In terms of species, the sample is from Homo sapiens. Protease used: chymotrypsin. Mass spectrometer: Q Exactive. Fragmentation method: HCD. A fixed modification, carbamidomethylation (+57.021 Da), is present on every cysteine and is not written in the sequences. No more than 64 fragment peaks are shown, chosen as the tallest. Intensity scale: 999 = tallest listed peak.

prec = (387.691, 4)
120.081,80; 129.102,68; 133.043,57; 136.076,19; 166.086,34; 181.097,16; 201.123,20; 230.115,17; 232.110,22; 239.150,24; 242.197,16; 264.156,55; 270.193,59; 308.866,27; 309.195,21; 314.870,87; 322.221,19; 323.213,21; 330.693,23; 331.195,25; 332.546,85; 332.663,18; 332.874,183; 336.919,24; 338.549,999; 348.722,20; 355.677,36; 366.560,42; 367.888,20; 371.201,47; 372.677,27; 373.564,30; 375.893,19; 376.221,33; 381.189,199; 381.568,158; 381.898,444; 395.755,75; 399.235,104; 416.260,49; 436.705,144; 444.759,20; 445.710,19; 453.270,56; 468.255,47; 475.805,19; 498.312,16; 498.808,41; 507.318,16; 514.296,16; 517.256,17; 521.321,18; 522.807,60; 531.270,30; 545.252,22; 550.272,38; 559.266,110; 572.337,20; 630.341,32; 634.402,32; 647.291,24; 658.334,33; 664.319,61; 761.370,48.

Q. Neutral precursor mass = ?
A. It is 1546.735 Da, since (m/z − 1.00728) × 4 gives that value.

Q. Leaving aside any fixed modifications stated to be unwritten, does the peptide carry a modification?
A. No modifications to list.

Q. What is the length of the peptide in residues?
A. Peptide length = 12 residues.

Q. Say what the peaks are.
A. y4 = 550.272, y5 = 664.319, y5(2+) = 332.663, y6 = 761.370, y6(2+) = 381.189, y7(2+) = 445.710, b2 = 270.193, b3 = 399.235, b4 = 559.266, b5 = 658.334, y1-18 = 129.102, y5-17 = 647.291, y6-17(2+) = 372.677, y7-18(2+) = 436.705, a2 = 242.197, a4 = 531.270, a5 = 630.341, Imm-C(cam) = 133.043

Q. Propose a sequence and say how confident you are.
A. {"RLECVEPNCRSK": "confident"}